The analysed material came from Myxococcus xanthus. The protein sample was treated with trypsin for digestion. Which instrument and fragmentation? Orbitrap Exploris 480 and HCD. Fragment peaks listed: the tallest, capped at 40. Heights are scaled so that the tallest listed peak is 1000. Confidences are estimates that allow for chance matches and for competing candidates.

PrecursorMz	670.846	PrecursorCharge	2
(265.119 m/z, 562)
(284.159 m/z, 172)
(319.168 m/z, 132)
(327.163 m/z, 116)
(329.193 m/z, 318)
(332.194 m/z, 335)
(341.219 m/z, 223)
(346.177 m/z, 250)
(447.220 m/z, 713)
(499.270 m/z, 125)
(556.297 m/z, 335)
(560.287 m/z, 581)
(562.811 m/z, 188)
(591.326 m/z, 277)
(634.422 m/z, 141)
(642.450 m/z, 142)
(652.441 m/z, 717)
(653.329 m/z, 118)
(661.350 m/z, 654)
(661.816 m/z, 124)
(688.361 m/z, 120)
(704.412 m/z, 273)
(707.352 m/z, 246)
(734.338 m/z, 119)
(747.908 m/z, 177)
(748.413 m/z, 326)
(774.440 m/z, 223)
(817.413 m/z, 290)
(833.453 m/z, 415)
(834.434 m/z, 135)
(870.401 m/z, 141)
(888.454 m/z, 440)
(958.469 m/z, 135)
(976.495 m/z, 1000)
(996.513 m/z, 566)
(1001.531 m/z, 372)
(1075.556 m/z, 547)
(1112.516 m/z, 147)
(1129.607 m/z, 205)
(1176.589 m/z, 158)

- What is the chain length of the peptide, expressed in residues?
  11 residues long.

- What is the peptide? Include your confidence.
  DTKYELYVPGR
Confidence: 99%

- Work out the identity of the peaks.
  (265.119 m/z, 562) ?
(284.159 m/z, 172) ?
(319.168 m/z, 132) ?
(327.163 m/z, 116) b3-H2O
(329.193 m/z, 318) y3
(332.194 m/z, 335) ?
(341.219 m/z, 223) ?
(346.177 m/z, 250) ?
(447.220 m/z, 713) ?
(499.270 m/z, 125) ?
(556.297 m/z, 335) ?
(560.287 m/z, 581) ?
(562.811 m/z, 188) y9++
(591.326 m/z, 277) y5
(634.422 m/z, 141) ?
(642.450 m/z, 142) ?
(652.441 m/z, 717) ?
(653.329 m/z, 118) ?
(661.350 m/z, 654) ?
(661.816 m/z, 124) ?
(688.361 m/z, 120) ?
(704.412 m/z, 273) y6
(707.352 m/z, 246) ?
(734.338 m/z, 119) ?
(747.908 m/z, 177) ?
(748.413 m/z, 326) ?
(774.440 m/z, 223) ?
(817.413 m/z, 290) ?
(833.453 m/z, 415) y7
(834.434 m/z, 135) ?
(870.401 m/z, 141) ?
(888.454 m/z, 440) ?
(958.469 m/z, 135) ?
(976.495 m/z, 1000) ?
(996.513 m/z, 566) y8
(1001.531 m/z, 372) ?
(1075.556 m/z, 547) ?
(1112.516 m/z, 147) ?
(1129.607 m/z, 205) ?
(1176.589 m/z, 158) ?

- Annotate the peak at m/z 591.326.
  The annotation at m/z 591.326 is y5, which stands for the last 5 residues (YVPGR), charge 1+.

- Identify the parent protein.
  Uncharacterized protein (HNV28_11870, A0A7Y4IH46), residues 147 to 157 (other genes whose proteins hold it: 1).